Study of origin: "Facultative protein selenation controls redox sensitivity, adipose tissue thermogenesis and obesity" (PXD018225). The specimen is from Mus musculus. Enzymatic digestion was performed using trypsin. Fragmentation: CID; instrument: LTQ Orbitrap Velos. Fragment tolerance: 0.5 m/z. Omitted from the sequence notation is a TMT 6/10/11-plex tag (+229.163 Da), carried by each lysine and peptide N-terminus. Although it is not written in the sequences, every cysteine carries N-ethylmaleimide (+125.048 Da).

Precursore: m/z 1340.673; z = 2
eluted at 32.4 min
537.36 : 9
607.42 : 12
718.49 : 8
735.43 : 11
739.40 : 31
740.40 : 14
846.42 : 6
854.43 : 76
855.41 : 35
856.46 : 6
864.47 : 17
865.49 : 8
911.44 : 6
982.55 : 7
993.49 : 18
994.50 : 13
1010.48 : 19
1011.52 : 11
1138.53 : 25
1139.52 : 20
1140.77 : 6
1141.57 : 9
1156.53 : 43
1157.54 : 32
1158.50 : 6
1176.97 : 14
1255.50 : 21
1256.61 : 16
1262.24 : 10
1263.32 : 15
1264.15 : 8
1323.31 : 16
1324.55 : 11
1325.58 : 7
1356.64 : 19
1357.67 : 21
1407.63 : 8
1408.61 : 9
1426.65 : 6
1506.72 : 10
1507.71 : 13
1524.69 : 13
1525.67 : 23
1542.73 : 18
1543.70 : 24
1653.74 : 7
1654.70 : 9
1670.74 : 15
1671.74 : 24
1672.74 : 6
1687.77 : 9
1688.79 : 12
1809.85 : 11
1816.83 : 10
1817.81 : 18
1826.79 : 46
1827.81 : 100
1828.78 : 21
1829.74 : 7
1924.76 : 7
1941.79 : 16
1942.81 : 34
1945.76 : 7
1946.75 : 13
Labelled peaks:
- y4, 607.42
- y5, 735.43
- y6, 864.47
- y7, 993.49
- y8, 1156.53
- y9, 1255.50
- y10, 1356.64
- y11, 1542.73
- y12, 1670.74
- y14, 1826.79
- y15, 1941.79
- y19++, 1176.97
- b3, 537.36
- b5, 739.40
- b6, 854.43
- b7, 911.44
- b8, 1010.48
- b9, 1138.53
- b12, 1524.69
- b13, 1687.77
- b14, 1816.83
- b15, 1945.76
- y6-H2O, 846.42
- y11-NH3, 1525.67
- y12-NH3, 1653.74
- y14-NH3, 1809.85
- y15-NH3, 1924.76
- b11-H2O, 1407.63
- b11-NH3, 1408.61
- b12-H2O, 1506.72
- b12-NH3, 1507.71
- a8, 982.55
- b5 isotope, 740.40
- b6 isotope, 855.41
- y6 isotope, 865.49
- y7 isotope, 994.50
- b8 isotope, 1011.52
- y8 isotope, 1157.54
- y9 isotope, 1256.61
- y12-NH3 isotope, 1654.70
Candidates, best first:
1) VAHSDDGVQWTVYEEQGSSK (confident, 99%)
Formula: C111[13C]8H180N28[15N]2O40 | Monoisotopic mass: 2679.3182 Da | Intensity explained: 63% | Protein: Lactadherin (Mfge8, P21956) | Observed mass: 2679.331 Da